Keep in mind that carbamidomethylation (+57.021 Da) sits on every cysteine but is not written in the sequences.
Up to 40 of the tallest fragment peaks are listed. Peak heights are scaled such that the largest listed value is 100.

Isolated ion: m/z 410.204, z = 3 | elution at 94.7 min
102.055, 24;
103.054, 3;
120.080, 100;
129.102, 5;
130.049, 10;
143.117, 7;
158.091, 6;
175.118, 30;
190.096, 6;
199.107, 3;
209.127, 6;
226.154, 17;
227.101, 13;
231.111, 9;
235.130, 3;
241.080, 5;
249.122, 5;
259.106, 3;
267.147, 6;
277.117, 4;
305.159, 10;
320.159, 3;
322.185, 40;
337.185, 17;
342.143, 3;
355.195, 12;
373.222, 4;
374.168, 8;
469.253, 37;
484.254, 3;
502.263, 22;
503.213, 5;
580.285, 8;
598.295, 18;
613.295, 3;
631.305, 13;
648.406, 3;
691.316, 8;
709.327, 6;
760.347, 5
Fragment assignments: 175.118 -> y1, 322.185 -> y2, 469.253 -> y3, 235.130 -> y3++, 598.295 -> y4, 226.154 -> b2, 355.195 -> b3, 502.263 -> b4, 631.305 -> b5, 760.347 -> b6, 158.091 -> y1-NH3, 305.159 -> y2-NH3, 580.285 -> y4-H2O, 709.327 -> y5-H2O, 209.127 -> b2-NH3, 337.185 -> b3-H2O, 484.254 -> b4-H2O, 613.295 -> b5-H2O, 199.107 -> int. PE-CO, 227.101 -> int. PE, 249.122 -> int. EF-CO, 259.106 -> int. EF-H2O, 277.117 -> int. EF, 374.168 -> int. PEF, 503.213 -> int. PEFE, 102.055 -> Imm-E, 120.080 -> Imm-F
Putative peptide: KPEFEEFFR (99%)
PTMs: none | Formula: C59H81N13O16 | Matched intensity: 86% | Measured neutral mass: 1227.590 Da | Stretches of unproven order: K1-P2

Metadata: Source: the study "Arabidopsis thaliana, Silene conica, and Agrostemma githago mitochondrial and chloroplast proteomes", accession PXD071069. The sample: organism: Arabidopsis thaliana; strain: Col-0; material: purified chloroplasts from rosette leaves; time: about 9 weeks after sowing; medium: potting mix, short day (10 h light); extract: PreOmics iST lysis, S-trap tryptic digest. The peptides come from proteins digested with trypsin. The spectra come from Q Exactive HF, and fragmentation was by HCD.